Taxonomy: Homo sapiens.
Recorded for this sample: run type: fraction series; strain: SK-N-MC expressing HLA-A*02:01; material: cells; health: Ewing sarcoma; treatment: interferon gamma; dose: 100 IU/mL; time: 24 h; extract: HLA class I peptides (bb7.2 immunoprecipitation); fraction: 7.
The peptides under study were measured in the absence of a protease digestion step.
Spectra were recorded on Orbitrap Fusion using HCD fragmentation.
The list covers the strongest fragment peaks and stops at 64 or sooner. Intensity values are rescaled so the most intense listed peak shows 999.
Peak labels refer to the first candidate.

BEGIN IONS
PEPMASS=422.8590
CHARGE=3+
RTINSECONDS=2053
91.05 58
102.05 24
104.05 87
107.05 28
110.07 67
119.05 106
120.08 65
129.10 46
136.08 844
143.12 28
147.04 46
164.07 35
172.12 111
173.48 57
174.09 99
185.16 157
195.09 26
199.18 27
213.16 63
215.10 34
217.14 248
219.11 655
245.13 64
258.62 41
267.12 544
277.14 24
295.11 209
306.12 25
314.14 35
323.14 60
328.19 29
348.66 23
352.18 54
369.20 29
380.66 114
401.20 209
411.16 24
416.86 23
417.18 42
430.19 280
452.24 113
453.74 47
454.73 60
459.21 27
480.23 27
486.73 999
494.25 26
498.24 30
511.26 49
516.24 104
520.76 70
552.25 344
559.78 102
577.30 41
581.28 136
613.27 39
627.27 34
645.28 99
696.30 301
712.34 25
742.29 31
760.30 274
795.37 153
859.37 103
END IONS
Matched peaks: 102.05 = immonium E, 104.05 = immonium M, 110.07 = immonium H, 136.08 = immonium Y, 185.16 = int(IV-CO), 195.09 = int(GH), 213.16 = int(IV), 215.10 = int(VD), 217.14 = int(MI-CO), 245.13 = int(MI), 258.62 = y4++, 267.12 = a2, 295.11 = b2, 314.14 = y5-H2O++, 323.14 = y5++, 328.19 = int(IVD), 348.66 = y6-CH4SO++, 380.66 = y6++, 416.86 = precursor-H2O+++, 417.18 = precursor-NH3+++, 430.19 = y7++, 452.24 = y4-CH4SO, 454.73 = y8-CH4SO++, 459.21 = y3, 480.23 = int(EGHR), 486.73 = y8++, 516.24 = y4, 552.25 = y9++, 581.28 = y5-CH4SO, 627.27 = y5-H2O, 645.28 = y5, 696.30 = y6-CH4SO, 742.29 = y6-H2O, 760.30 = y6, 795.37 = y7-CH4SO, 859.37 = y7
Assignment: YMIVDEGHRM[+15.9949]
Estimated confidence: 0.99
Competing matches: -
Formula: C53H83N15O17S2 | Theoretical neutral mass: 1265.5533 Da | Mass error: +1.5 ppm | Share of listed intensity explained: 73% | Residues whose order the peaks leave open: H8-M10